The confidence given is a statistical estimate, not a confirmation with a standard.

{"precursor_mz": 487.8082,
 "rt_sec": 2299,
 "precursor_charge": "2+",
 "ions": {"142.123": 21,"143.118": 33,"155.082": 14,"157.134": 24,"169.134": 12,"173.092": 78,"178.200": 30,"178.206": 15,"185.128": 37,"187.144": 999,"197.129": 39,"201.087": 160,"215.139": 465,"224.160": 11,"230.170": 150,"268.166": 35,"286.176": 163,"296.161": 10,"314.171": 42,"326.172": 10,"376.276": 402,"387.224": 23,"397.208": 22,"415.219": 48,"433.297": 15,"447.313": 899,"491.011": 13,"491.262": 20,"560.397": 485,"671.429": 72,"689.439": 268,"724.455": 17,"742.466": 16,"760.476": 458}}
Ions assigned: int. LA-CO at 157.134, int. AE-CO at 173.092, int. LA at 185.128, a2 at 187.144, b2-H2O at 197.129, int. AE at 201.087, b2 at 215.139, whole tag at 230.170, b3-H2O at 268.166, b3 at 286.176, int. LAE-H2O at 296.161, int. LAE at 314.171, y1 at 376.276, a4 at 387.224, b4-H2O at 397.208, b4 at 415.219, y2 at 447.313, y3 at 560.397, y4-H2O at 671.429, y4 at 689.439, y5-H2O at 742.466, y5 at 760.476
Proposed peptide: TLAEIAK[TMT6plex]
Assignment confidence: 98%
Calculated mass: 973.6011 Da
Mass error: +0.8 ppm
Share of listed intensity explained: 96%
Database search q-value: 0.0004
Neutral mass: 973.602 Da
Order not shown by the fragments: T1-L2

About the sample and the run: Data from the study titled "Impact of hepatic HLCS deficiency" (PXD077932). The sample analysed here came from Mus musculus. Sample details: run type: fraction series; material: liver; genotype: Hlcs floxed; time: 24 h fasted; tmt mix: eGFP-injected control and iCre-injected Hlcs liver knockout; fraction: 19. Cleaved with trypsin. Spectra were acquired by HCD fragmentation; the instrument was Orbitrap Fusion Lumos.